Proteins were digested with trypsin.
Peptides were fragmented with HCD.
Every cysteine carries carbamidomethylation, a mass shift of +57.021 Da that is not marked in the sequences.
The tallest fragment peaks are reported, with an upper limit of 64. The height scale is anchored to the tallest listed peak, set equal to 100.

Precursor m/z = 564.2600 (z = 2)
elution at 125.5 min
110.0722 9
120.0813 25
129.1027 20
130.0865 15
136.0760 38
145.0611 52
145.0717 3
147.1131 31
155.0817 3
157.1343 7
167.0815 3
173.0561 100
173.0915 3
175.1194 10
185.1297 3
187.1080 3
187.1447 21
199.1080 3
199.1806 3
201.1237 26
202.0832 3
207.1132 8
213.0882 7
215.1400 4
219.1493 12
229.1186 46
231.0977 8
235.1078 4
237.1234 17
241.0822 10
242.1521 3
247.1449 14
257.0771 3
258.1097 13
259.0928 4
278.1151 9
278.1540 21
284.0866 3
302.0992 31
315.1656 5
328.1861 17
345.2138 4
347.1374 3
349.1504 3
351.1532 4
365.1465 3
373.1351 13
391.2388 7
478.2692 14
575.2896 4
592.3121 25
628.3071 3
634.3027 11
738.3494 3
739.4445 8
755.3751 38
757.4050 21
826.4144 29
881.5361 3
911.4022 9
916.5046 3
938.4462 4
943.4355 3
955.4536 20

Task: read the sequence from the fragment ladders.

The neutral mass of the precursor (m/z 564.2600, 2+) is 1126.505 Da.

y series, C-terminal residue first, counted from water plus a proton (19.018):
y1 147.1131: +128.0953 = K
y2 278.1540: +131.0409 = M
y3 391.2388: +113.0848 = L/I
y4 478.2692: +87.0304 = S
y5 592.3121: +114.0429 = N
y6 755.3751: +163.0630 = Y
y7 826.4144: +71.0393 = A
y8 955.4536: +129.0392 = E
Beyond the last y ion, up to the whole peptide (MH+): 172.06 = possibly D + G

The b ladder begins at 1.007 (a proton) and is read from the N-terminus:
b ion 173.0561: +172.0488 = possibly D + G
b ion 302.0992: +129.0431 = E
b ion 373.1351: +71.0359 = A

Partial sequence: {172.0488}EAYNSLMK. Read L as L or I.

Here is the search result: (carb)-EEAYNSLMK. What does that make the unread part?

172.0488 = (carb)-E (calculated 172.048)
The peptide's calculated mass is 1126.496 Da.

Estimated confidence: fairly high, 90%
Fragment matches: 129.10 y1-H2O; 130.09 y1-NH3; 136.08 Imm-Y; 145.06 a1; 147.11 y1; 173.06 b1; 201.12 internal SL; 202.08 internal NS; 207.11 internal AY-CO; 235.11 internal AY; 278.12 internal YN; 278.15 y2; 284.09 b2-H2O; 302.10 b2; 315.17 internal NSL; 347.14 internal YNS-H2O; 349.15 internal AYN; 365.15 internal YNS; 373.14 b3; 391.24 y3; 478.27 y4; 575.29 y5-NH3; 592.31 y5; 738.35 y6-NH3; 755.38 y6; 826.41 y7; 955.45 y8